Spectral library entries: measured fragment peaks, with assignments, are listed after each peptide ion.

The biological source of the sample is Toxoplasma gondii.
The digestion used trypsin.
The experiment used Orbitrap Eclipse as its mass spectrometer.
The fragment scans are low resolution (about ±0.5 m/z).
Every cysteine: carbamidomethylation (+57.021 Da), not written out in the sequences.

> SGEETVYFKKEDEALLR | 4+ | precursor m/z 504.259
120.04   794 (F immonium)
129.10   789
133.09   391
136.04   617 (Y immonium)
147.02   478
159.10   464
175.16   484 (y1)
187.11   691
199.13   990
219.15   570
227.17   664
229.24   468
233.03   573
252.10   440
261.13   393
272.20   366
275.72   362
284.19   392
301.25   492
388.32   393
389.26   378
397.24   384
401.29   462 (y3)
407.31   423
410.67   427
421.40   355
426.14   483
430.32   934
431.35   583
455.61   408
459.91   386
466.43   357
472.13   699 (y4 or b12(3+))
474.29   391
480.08   486
483.44   459
486.41   882
487.31   640
489.56   370
492.49   391
494.56   999
495.80   706
530.95   690
547.59   361
551.67   598 (y9(2+))
565.48   401
575.26   398
584.39   404
587.42   683
617.50   599
618.34   399
624.77   515 (y10(2+))
625.40   372
633.37   674
638.56   497
644.09   839
646.47   646
697.60   431
706.70   970 (y11(2+))
737.41   663
760.54   520
779.43   401
806.57   638 (y13(2+))
1060.57   668
Assignment confidence: 0.99

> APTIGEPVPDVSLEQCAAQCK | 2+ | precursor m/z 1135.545
141.17   74 (a2)
169.19   180 (b2)
181.16   78
187.20   54
197.15   73
199.16   72
252.23   176 (b3-18)
258.18   54
270.21   282 (b3)
284.21   103
294.30   98
307.21   134 (y2)
312.22   124
337.28   68
355.29   171 (a4)
365.25   115 (b4-18)
369.27   62
371.27   69
383.26   163 (b4)
418.26   74 (y3-17)
422.32   57 (b5-18)
435.26   77 (y3)
440.36   75 (b5)
454.30   58
470.33   53
480.31   89
498.33   199
506.31   135 (y4)
541.42   205 (a6)
542.37   60
551.36   208 (b6-18)
569.37   410 (b6)
570.34   78 (b6 13C)
577.38   109 (y5)
623.43   96
666.42   70 (b7)
694.49   80
737.47   243 (y6)
738.51   63 (y6 13C)
747.50   59 (b8-18)
753.61   254 (y13(2+))
765.52   256 (b8)
766.56   61 (b8 13C)
769.50   60
848.47   95 (y7-17)
851.66   78 (y15(2+))
865.47   170 (y7)
977.64   54 (b10)
994.53   167 (y8)
1000.64   53
1071.62   71
1107.60   117 (y9)
1126.86   59 (precursor-18(2+))
1194.70   261 (y10)
1195.67   107 (y10 13C)
1293.76   168 (y11)
1294.75   64 (y11 13C)
1488.80   78 (y13-17)
1505.85   999 (y13)
1506.84   507 (y13 13C)
1701.99   675 (y15)
1702.98   396 (y15 13C)
1888.06   109 (y17)
1889.06   80 (y17 13C)
Assignment confidence: 0.99

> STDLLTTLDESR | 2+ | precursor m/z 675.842
101.14   151
120.08   397
129.06   235
136.07   140
143.14   237
147.14   107
157.10   103 (y1-18)
171.07   241 (b2-18)
173.10   105
175.11   168 (y1)
183.04   146
201.14   171
215.16   207
221.20   169
244.16   114 (y2-18)
286.16   206 (b3-18)
304.17   472 (b3)
334.18   193
371.30   420
372.30   323
373.41   134
389.28   191 (a4)
391.20   136 (y3)
405.27   106
417.17   188 (b4)
436.11   112
506.27   118 (y4)
559.33   114
571.65   154
572.62   143
583.39   248
584.31   198
585.42   131
619.39   177 (y5)
648.57   110
657.54   142
658.42   122
659.43   145
666.75   124
667.42   160
669.28   105
720.45   285 (y6)
736.45   183
746.48   206
747.49   286
764.57   134
771.42   150
772.16   132
806.92   111
807.75   187
821.54   999 (y7)
822.54   345 (y7 13C)
845.60   122 (b8)
846.51   209
864.02   124
934.57   472 (y8)
935.48   120 (y8 13C)
974.56   333
975.62   211
1031.65   135
1032.60   218
1108.70   131
1179.68   136
1180.60   110
Assignment confidence: 0.99

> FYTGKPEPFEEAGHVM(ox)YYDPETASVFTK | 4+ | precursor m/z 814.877
120.06   772 (F immonium)
129.09   451 (y1-18)
136.09   759 (Y immonium)
183.09   171
186.09   167
199.09   212
211.23   243
227.15   229
248.21   231 (y2)
283.17   931 (a2)
284.19   204
287.18   180
311.18   372 (b2)
355.13   156
395.26   337 (y3)
481.40   244
490.38   985 (y9(2+))
491.27   221
508.35   184
509.27   209
581.40   282 (y5)
652.40   341 (y6)
709.48   335
723.87   312
753.50   787 (y7)
754.54   288 (y7 13C)
755.66   166
757.86   995
758.57   822
764.80   160
784.21   182
797.35   209
805.77   328
806.56   260
823.48   190 (b7)
845.75   262 (b15(2+))
882.51   321 (y8)
887.87   158
919.16   315 (b16(2+))
920.17   172
979.59   773 (y9)
980.60   393 (y9 13C)
983.20   558 (y26(3+))
984.73   550
985.67   252
1000.56   260 (b17(2+))
1001.24   253
1037.71   189
1094.65   227 (y10)
1095.63   205
1107.89   176
1108.81   182
1112.56   165
1119.56   238
1120.63   650
1121.71   373
1131.71   186
1139.89   999 (b19(2+))
1140.81   478
1217.90   198 (y21(2+))
1331.01   453 (y23(2+))
1331.95   173
1417.78   624
1418.80   309
Assignment confidence: 0.99